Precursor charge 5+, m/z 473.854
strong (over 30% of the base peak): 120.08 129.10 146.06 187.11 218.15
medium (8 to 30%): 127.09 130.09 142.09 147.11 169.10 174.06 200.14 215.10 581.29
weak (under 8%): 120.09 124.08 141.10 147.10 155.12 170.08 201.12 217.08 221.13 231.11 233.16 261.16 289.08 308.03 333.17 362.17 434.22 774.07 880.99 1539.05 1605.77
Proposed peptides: {"(ac)-MDVFLMIRRHKTTIFTDAK": 0.90}
Modifications: acetylation on the N-terminus
Formula: C106H173N29O28S2
Theoretical neutral mass: 2364.2446 Da
Share of listed intensity explained: 89%
Bond coverage: 7 of 18
Protein: Elongin-B (ELOB, Q15370)
Location: 1-19
Measured neutral mass: 2364.234 Da
Order taken from the database: V3-I14
Explained peaks:
- 147.11: y1
- 218.15: y2
- 333.17: y3
- 434.22: y4
- 581.29: y5
- 174.06: b1
- 289.08: b2
- 129.10: y1-18
- 130.09: y1-17
- 200.14: y2-18
- 201.12: y2-17
- 146.06: a1
- 187.11: int(DV-28)
- 215.10: int(DV)
- 217.08: int(TD)
- 233.16: int(FL-28)
- 261.16: int(FL)
- 362.17: int(DVF)
- 120.08: immonium F

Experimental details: Organism(s): Homo sapiens. Enzymatic digestion was performed using trypsin. Fragmentation used: HCD.